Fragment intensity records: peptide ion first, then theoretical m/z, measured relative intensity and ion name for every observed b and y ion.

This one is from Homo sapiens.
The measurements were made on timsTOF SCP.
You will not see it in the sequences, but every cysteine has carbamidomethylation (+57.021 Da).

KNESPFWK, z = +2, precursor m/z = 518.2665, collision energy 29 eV
333.192 ... 100% (y2)
372.188 ... 51% (b3)
459.220 ... 61% (b4)
480.261 ... 70% (y3)
556.273 ... 47% (b5)
577.313 ... 86% (y4)
664.345 ... 67% (y5)
703.341 ... 35% (b6)
793.388 ... 67% (y6)
889.420 ... 60% (b7)
907.431 ... 81% (y7)

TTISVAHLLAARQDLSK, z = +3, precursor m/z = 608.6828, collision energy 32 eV
234.145 ... 18% (y2)
316.187 ... 25% (b3)
347.229 ... 19% (y3)
403.219 ... 18% (b4)
462.256 ... 20% (y4)
504.298 ... 26% (b10^2+)
557.833 ... 26% (y10^2+)
590.314 ... 11% (y5)
626.362 ... 27% (y11^2+)
661.881 ... 22% (y12^2+)
711.415 ... 25% (y13^2+)
739.410 ... 20% (b14^2+)
746.416 ... 19% (y6)
754.931 ... 100% (y14^2+)
795.952 ... 26% (b15^2+)
811.473 ... 20% (y15^2+)
817.453 ... 9% (y7)
839.468 ... 30% (b16^2+)
861.997 ... 27% (y16^2+)
888.490 ... 20% (y8)
1001.574 ... 19% (y9)
1251.717 ... 9% (y11)

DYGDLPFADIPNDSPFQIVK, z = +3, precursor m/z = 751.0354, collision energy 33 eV
366.226 ... 100% (y6^2+)
451.146 ... 58% (b4)
564.230 ... 36% (b5)
572.803 ... 78% (y10^2+)
634.392 ... 44% (y5)
731.445 ... 45% (y6)
808.351 ... 38% (b7)
818.477 ... 41% (y7)
844.438 ... 58% (y15^2+)
879.388 ... 53% (b8)
994.415 ... 12% (b9)
1107.499 ... 40% (b10)
1144.600 ... 21% (y10)

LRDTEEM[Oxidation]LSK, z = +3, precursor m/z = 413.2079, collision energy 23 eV
234.145 ... 100% (y2)
270.192 ... 64% (b2)
347.229 ... 90% (y3)
372.680 ... 30% (b6^2+)
385.219 ... 76% (b3)
446.197 ... 57% (b7^2+)
486.267 ... 79% (b4)
494.264 ... 62% (y4)
615.310 ... 42% (b5)
623.307 ... 65% (y5)
744.352 ... 37% (b6)
752.349 ... 62% (y6)
891.388 ... 31% (b7)

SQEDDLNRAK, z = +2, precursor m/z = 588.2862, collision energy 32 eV
345.140 ... 94% (b3)
488.294 ... 43% (y4)
601.378 ... 43% (y5)
716.405 ... 48% (y6)
831.432 ... 100% (y7)
960.474 ... 54% (y8)
1029.460 ... 72% (b9)

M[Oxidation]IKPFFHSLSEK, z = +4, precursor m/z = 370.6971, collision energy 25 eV
350.685 ... 100% (y6^2+)
363.187 ... 67% (y3)
424.219 ... 64% (y7^2+)
476.271 ... 43% (y4)
502.755 ... 73% (b8^2+)
546.280 ... 50% (y9^2+)
563.304 ... 31% (y5)
610.327 ... 63% (y10^2+)
633.343 ... 49% (b5)
700.362 ... 33% (y6)
780.411 ... 25% (b6)
847.431 ... 41% (y7)

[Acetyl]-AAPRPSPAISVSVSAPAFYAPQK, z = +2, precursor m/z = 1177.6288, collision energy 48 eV
372.224 ... 100% (y3)
443.261 ... 35% (y4)
606.325 ... 30% (y5)
990.537 ... 45% (b10)
1178.620 ... 77% (y11)
1265.652 ... 40% (y12)

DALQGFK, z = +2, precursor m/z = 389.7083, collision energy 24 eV
294.181 ... 73% (y2)
351.203 ... 100% (y3)
479.261 ... 80% (y4)
485.235 ... 74% (b5)
592.345 ... 63% (y5)
663.382 ... 42% (y6)

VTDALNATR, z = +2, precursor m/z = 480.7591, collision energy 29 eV
276.167 ... 23% (y2)
316.150 ... 17% (b3)
347.204 ... 48% (y3)
387.187 ... 25% (b4)
461.247 ... 81% (y4)
500.271 ... 20% (b5)
574.331 ... 31% (y5)
645.368 ... 100% (y6)
685.352 ... 9% (b7)
760.395 ... 51% (y7)
861.442 ... 25% (y8)

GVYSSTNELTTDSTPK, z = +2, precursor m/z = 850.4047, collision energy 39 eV
320.160 ... 63% (b3)
345.213 ... 68% (y3)
407.193 ... 100% (b4)
432.245 ... 47% (y4)
494.225 ... 49% (b5)
547.272 ... 32% (y5)
595.272 ... 44% (b6)
648.320 ... 44% (y6)
749.368 ... 65% (y7)
838.358 ... 46% (b8)
862.452 ... 29% (y8)
951.442 ... 29% (b9)
991.494 ... 32% (y9)
1105.537 ... 27% (y10)
1206.585 ... 42% (y11)
1380.649 ... 35% (y13)
1543.712 ... 19% (y14)

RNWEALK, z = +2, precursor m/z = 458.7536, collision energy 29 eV
260.197 ... 73% (y2)
331.234 ... 66% (y3)
457.231 ... 12% (b3)
586.273 ... 100% (b4)
646.356 ... 20% (y5)
657.310 ... 79% (b5)
760.399 ... 31% (y6)
770.394 ... 61% (b6)

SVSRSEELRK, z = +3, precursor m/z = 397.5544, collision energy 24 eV
416.298 ... 21% (y3)
459.262 ... 20% (y7^2+)
502.778 ... 100% (y8^2+)
517.273 ... 14% (b5)
545.341 ... 17% (y4)
552.312 ... 27% (y9^2+)
646.315 ... 8% (b6)
674.383 ... 12% (y5)
761.415 ... 10% (y6)
775.358 ... 6% (b7)

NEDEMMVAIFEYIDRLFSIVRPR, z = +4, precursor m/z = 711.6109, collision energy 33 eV
359.120 ... 86% (b3)
488.162 ... 100% (b4)
572.359 ... 74% (y9^2+)
619.203 ... 42% (b5)
727.457 ... 26% (y6)
750.243 ... 41% (b6)
767.946 ... 52% (y12^2+)
849.312 ... 49% (b7)
906.002 ... 74% (y14^2+)
998.062 ... 77% (y16^2+)

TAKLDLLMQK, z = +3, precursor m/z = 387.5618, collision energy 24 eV
406.212 ... 58% (y3)
414.271 ... 89% (b4)
494.797 ... 100% (y8^2+)
519.296 ... 53% (y4)
529.298 ... 69% (b5)
632.380 ... 96% (y5)
642.382 ... 85% (b6)
747.407 ... 28% (y6)
860.491 ... 49% (y7)